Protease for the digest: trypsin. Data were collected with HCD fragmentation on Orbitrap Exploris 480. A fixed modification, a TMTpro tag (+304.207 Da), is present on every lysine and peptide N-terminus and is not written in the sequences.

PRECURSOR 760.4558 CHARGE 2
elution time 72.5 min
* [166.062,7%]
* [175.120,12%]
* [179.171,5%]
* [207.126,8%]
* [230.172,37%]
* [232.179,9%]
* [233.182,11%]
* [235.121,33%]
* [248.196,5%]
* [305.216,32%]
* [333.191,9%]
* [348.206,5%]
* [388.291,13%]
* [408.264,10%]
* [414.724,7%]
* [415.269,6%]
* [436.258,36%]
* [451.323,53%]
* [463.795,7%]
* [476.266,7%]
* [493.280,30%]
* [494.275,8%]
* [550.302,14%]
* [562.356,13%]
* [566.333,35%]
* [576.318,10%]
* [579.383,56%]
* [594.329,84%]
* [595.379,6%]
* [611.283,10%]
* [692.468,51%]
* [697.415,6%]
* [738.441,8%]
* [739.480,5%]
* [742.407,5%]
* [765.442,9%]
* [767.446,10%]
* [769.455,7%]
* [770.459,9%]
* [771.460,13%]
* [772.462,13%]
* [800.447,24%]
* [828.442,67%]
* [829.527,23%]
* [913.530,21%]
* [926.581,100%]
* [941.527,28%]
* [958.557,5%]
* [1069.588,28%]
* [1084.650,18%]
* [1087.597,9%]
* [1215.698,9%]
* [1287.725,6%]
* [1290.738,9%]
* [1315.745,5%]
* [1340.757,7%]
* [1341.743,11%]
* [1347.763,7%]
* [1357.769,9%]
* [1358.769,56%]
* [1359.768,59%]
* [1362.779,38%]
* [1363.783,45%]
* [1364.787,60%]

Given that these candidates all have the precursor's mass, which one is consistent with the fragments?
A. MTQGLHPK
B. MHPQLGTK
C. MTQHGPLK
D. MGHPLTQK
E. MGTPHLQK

Candidate E, MGTPHLQK. How many b and y ions does each candidate match? 4 for A, 4 for B, 4 for C, 7 for D and 15 for E.

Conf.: near certain
Labelled peaks: 451.32 is y1 | 579.38 is y2 | 692.47 is y3 | 829.53 is y4 | 415.27 is y4++ | 926.58 is y5 | 463.80 is y5++ | 1084.65 is y7 | 436.26 is b1 | 493.28 is b2 | 594.33 is b3 | 828.44 is b5 | 414.72 is b5++ | 941.53 is b6 | 1069.59 is b7 | 562.36 is y2-NH3 | 576.32 is b3-H2O | 408.26 is a1 | 566.33 is a3 | 800.45 is a5 | 913.53 is a6 | 207.13 is int. PH-CO | 235.12 is int. PH | 348.21 is int. PHL | 476.27 is int. PHLQ | 305.22 is tag ion